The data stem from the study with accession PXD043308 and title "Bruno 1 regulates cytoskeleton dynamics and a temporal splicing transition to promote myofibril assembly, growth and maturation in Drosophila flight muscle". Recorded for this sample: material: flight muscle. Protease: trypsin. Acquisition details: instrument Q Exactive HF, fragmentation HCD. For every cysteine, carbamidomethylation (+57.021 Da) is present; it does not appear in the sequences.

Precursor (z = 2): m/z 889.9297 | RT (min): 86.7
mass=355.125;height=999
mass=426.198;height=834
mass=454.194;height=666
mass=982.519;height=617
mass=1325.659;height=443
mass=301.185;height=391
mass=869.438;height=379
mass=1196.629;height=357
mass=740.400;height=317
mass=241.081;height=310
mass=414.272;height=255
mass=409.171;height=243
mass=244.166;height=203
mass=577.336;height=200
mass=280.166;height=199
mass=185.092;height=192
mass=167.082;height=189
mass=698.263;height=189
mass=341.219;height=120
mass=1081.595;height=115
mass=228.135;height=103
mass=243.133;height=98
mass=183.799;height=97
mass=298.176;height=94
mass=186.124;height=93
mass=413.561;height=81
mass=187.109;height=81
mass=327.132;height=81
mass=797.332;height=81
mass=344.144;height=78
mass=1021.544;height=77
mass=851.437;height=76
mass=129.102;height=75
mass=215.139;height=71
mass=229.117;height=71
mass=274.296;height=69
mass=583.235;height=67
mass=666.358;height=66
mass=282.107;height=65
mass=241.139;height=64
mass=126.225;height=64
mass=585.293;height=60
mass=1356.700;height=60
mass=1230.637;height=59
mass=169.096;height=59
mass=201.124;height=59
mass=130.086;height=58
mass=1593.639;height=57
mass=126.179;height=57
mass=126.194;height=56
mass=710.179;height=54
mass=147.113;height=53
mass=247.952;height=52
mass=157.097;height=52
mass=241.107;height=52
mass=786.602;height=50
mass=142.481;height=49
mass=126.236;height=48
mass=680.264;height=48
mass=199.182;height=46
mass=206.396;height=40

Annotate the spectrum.
| m/z | ion |
|---|---|
| 147.113 | y1 +K |
| 244.166 | y2 +P |
| 301.185 | y3 +G |
| 414.272 | y4 +L |
| 577.336 | y5 +Y |
| 740.400 | y6 +Y |
| 869.438 | y7 +E |
| 982.519 | y8 +L |
| 1081.595 | y9 +V |
| 1196.629 | y10 +D |
| 1325.659 | y11 +E |
| 241.081 | b2 +(-17.03)-QE |
| 355.125 | b3 +N |
| 454.194 | b4 +V |
| 583.235 | b5 +E |
| 698.263 | b6 +D |
| 797.332 | b7 +V |
| 129.102 | y1-H2O |
| 130.086 | y1-NH3 |
| 851.437 | y7-H2O |
| 327.132 | a3 |
| 426.198 | a4 |
| 201.124 | internal-VE-CO |
| 215.139 | internal-LE-CO |
| 229.117 | internal-VE |
| 243.133 | internal-LE |
| 344.144 | internal-VED |

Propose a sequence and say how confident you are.
(-17.03)-QENVEDVLEYYLGPK [very strong, 99%]

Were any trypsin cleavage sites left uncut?
Zero missed sites.

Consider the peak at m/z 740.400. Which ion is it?
m/z 740.400 = y6; the last 6 residues (YYLGPK), charge 1+.

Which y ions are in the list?
y1, y2, y3, y4, y5, y6, y7, y8, y9, y10 and y11.

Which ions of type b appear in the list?
b2, b3, b4, b5, b6 and b7.